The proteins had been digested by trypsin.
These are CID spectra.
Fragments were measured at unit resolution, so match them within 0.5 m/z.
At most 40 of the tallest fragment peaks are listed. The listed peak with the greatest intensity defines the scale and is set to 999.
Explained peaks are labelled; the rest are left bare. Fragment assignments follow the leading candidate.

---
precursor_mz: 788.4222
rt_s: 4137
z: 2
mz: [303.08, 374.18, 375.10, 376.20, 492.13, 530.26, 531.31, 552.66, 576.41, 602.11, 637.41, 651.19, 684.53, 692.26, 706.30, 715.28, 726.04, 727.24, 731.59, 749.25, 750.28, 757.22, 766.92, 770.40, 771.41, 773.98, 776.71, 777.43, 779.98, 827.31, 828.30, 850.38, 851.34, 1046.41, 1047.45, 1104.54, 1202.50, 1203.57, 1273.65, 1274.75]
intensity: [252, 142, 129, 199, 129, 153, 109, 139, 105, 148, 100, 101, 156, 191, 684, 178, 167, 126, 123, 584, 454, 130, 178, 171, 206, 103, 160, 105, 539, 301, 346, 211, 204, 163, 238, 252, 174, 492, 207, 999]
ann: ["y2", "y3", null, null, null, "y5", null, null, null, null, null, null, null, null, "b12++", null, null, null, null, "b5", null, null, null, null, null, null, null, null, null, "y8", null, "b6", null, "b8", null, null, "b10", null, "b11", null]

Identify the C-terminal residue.
Phenylalanine, written F.

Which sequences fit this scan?
- [TMT6plex]-GFLSDTPVGVAHF | almost certain